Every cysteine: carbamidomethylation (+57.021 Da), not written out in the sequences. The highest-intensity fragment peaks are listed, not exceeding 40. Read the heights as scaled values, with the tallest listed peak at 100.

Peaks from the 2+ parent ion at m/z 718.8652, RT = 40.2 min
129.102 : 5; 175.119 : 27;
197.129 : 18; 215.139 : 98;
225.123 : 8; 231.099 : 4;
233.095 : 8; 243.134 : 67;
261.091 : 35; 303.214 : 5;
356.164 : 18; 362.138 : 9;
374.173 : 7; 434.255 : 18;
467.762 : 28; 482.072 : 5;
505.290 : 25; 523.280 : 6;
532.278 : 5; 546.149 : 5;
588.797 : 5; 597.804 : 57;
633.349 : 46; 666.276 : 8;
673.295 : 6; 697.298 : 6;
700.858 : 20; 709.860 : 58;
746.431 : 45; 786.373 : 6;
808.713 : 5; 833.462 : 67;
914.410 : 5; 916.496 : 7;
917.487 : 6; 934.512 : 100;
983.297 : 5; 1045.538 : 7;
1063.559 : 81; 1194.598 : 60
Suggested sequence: EIMETSIQAMKR
Probability: 0.99
Mass error: -0.3 ppm
Matched intensity: 92%
Observed mass: 1435.716 Da
Matched peaks:
| m/z | ion |
|---|---|
| 175.119 | y1 |
| 303.214 | y2 |
| 434.255 | y3 |
| 505.290 | y4 |
| 633.349 | y5 |
| 746.431 | y6 |
| 833.462 | y7 |
| 934.512 | y8 |
| 467.762 | y8++ |
| 1063.559 | y9 |
| 532.278 | y9++ |
| 1194.598 | y10 |
| 597.804 | y10++ |
| 243.134 | b2 |
| 374.173 | b3 |
| 916.496 | y8-H2O |
| 917.487 | y8-NH3 |
| 1045.538 | y9-H2O |
| 523.280 | y9-H2O++ |
| 588.797 | y10-H2O++ |
| 225.123 | b2-H2O |
| 356.164 | b3-H2O |
| 673.295 | b6-H2O |
| 786.373 | b7-H2O |
| 215.139 | a2 |
| 709.860 | prec-H2O++ |
| 231.099 | internal ET |
| 233.095 | internal ME-CO |
| 261.091 | internal ME |
| 362.138 | internal MET |

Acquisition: The sample material stems from Homo sapiens. Acquired with HCD fragmentation.